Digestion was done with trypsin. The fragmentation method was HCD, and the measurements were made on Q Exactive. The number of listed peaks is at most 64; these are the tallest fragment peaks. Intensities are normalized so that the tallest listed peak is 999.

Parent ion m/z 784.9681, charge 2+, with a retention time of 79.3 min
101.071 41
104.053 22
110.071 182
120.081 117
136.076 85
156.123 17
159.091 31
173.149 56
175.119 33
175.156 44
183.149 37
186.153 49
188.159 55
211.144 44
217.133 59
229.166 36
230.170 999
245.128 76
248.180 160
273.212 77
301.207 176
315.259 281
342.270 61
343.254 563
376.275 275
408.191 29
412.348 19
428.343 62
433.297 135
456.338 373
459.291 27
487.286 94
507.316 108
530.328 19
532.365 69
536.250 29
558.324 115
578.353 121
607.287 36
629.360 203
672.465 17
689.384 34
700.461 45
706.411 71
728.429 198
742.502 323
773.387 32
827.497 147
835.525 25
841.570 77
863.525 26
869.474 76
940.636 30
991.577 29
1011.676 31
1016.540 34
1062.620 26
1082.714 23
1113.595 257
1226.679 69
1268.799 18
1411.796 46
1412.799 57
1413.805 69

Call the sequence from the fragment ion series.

Precursor at m/z 784.9681 and 2+, hence neutral mass 1567.922 Da.

Reading from the C-terminal end, the y series starts at water plus a proton (19.018):
y1 376.275: +357.257 = K(+229.16)
y2 507.316: +131.041 = M
y3 578.353: +71.037 = A
y4 706.411: +128.058 = Q
y5 869.474: +163.063 = Y
y6 1016.540: +147.066 = F
y7 1113.595: +97.055 = P
y8 1226.679: +113.084 = L/I
Subtract the last y ion from the whole peptide (MH+): 342.25 = L/I with the terminal +229.16

b ladder as read from the N-terminus, with a proton (1.007) as the base:
b1 343.254: +342.247 = L/I with the terminal +229.16
b2 456.338: +113.084 = L/I
b4 700.461: +244.123 = a gap consistent with F + P, or L/I + M
b5 863.525: +163.064 = Y
b6 991.577: +128.052 = Q
b7 1062.620: +71.043 = A
Subtract the last b ion from the whole peptide (MH+, less water): 488.30 = a gap consistent with K(+229.16) + M

Peptide: [TMT6plex]-ILPFYQAMK[TMT6plex] | calculated mass: 1567.920 Da. The ladders do not distinguish L from I.

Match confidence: 99%
Annotated peaks: 101.071: Imm-Q | 104.053: Imm-M | 120.081: Imm-F | 136.076: Imm-Y | 230.170: whole tag | 315.259: a1 | 343.254: b1 | 376.275: y1 | 408.191: int PFY | 428.343: a2 | 456.338: b2 | 507.316: y2 | 536.250: int PFYQ | 578.353: y3 | 607.287: int PFYQA | 672.465: a4 | 689.384: y4-NH3 | 700.461: b4 | 706.411: y4 | 835.525: a5 | 863.525: b5 | 869.474: y5 | 991.577: b6 | 1016.540: y6 | 1062.620: b7 | 1113.595: y7 | 1226.679: y8
Apparently also in the isolation window: [TMT6plex]-AWAAVVPLVGK[TMT6plex], charge 2, m/z 785.00; its peaks: 433.297: y2 | 487.286: b2 | 532.365: y3 | 558.324: b3 | 629.360: b4 | 728.429: b5 | 742.502: y5 | 827.497: b6 | 841.570: y6 | 940.636: y7 | 1011.676: y8 | 1082.714: y9 | 1268.799: y10